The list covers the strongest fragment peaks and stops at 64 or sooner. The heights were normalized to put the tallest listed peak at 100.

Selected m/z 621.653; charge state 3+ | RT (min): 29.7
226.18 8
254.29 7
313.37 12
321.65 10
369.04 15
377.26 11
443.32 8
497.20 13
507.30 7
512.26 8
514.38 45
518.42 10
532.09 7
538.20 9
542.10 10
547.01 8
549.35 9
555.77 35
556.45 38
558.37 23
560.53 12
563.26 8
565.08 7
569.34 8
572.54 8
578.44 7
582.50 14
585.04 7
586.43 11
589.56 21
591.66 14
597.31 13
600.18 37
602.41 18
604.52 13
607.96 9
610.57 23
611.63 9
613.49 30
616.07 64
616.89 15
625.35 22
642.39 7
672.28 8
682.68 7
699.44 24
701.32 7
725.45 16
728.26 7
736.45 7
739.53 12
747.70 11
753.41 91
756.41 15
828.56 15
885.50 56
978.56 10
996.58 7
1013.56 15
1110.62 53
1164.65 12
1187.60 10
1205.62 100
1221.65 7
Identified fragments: y4 at 514.38, y5 at 642.39, y6 at 699.44, y7 at 828.56, y8 at 885.50, y8^2 at 443.32, y9 at 1013.56, y9^2 at 507.30, y10 at 1110.62, y10^2 at 555.77, b2 at 254.29, b4 at 497.20, b5 at 625.35, b5^2 at 313.37, b6 at 753.41, b6^2 at 377.26, b8 at 978.56, b9^2 at 518.42, b10 at 1164.65, y9-NH3 at 996.58, y10-H2O^2 at 547.01, b6-NH3 at 736.45, b11-H2O^2 at 602.41, a2 at 226.18, a5 at 597.31, prec-H2O^3 at 616.07
Putative peptide: RPDQQQPQGEGKPIER
Estimated confidence: 99%
Formula: C77H127N27O27
Matched intensity: 50%
Species: Pogona vitticeps

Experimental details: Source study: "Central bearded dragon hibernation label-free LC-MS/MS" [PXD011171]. The specimen is from Pogona vitticeps. Protein cleavage by trypsin. The measurements were made on Orbitrap Fusion Lumos. Fragment m/z values are accurate only to about 0.5.